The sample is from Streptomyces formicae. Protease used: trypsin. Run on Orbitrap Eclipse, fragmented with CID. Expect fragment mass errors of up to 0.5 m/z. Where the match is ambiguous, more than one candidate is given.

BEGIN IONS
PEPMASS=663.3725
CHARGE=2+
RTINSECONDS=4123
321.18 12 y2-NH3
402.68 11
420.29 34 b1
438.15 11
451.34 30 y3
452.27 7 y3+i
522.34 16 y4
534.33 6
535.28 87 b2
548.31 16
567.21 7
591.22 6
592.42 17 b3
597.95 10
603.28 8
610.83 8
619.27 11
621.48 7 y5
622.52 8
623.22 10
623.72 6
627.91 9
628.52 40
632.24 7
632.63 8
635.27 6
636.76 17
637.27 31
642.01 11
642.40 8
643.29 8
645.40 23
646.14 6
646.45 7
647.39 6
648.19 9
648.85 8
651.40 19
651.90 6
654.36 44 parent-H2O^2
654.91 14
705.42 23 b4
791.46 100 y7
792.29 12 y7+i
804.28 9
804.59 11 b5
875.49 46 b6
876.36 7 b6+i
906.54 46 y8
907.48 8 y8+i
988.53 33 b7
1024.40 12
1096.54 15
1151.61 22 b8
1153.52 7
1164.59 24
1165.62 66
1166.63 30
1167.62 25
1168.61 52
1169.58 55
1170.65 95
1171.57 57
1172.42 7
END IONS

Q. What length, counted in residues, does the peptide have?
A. Its length is 9 residues.

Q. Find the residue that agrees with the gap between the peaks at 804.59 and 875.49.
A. The separation is 70.90, consistent with alanine (A) at residue mass 71.04.

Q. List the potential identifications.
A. [+304.2071]-DDGLVAIYR (prob. 99%)

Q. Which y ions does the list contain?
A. y3, y4, y5, y7 and y8.

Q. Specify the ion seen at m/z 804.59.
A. At m/z 804.59 the ion is b5, which denotes the first 5 residues (DDGLV), charge 1+.

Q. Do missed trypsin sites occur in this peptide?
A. No site was missed.

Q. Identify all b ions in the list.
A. b1, b2, b3, b4, b5, b6, b7 and b8.